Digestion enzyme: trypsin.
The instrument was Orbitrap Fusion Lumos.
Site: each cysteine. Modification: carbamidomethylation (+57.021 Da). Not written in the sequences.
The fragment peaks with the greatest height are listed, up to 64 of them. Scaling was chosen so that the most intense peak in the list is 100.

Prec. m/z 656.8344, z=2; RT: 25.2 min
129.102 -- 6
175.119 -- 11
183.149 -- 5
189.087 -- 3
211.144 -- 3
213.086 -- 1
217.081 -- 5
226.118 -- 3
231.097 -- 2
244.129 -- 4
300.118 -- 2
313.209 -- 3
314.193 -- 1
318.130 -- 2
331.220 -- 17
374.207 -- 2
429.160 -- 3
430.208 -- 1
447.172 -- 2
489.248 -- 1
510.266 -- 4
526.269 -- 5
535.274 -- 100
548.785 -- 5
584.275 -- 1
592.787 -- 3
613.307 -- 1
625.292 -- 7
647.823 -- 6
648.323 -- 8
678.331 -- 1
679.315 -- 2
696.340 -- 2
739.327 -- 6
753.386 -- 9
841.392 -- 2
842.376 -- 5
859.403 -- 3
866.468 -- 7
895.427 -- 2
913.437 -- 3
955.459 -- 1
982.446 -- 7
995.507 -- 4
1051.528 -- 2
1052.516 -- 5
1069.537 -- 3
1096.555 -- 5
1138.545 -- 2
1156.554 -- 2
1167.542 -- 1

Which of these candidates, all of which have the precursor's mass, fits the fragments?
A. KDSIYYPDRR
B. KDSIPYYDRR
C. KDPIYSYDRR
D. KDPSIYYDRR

Answer: C

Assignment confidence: 0.99
Explained peaks: 175.119: y1 +R, 331.220: y2 +R, 696.340: y5 +SYD, 859.403: y6 +Y, 430.208: y6²⁺, 1069.537: y8 +PI, 535.274: y8²⁺, 592.787: y9²⁺ +D, 244.129: b2 +KD, 982.446: b8, 1138.545: b9 +R, 313.209: y2-H2O, 314.193: y2-NH3, 678.331: y5-H2O, 679.315: y5-NH3, 841.392: y6-H2O, 842.376: y6-NH3, 955.459: y7-NH3, 1051.528: y8-H2O, 1052.516: y8-NH3, 526.269: y8-H2O²⁺, 1167.542: y9-NH3, 584.275: y9-NH3²⁺, 226.118: b2-H2O, 647.823: precursor-H2O²⁺, 648.323: precursor-NH3²⁺, 183.149: internal-PI-CO, 211.144: internal-PI, 213.086: internal-DP, 374.207: internal-PIY, 739.327: internal-PIYSYD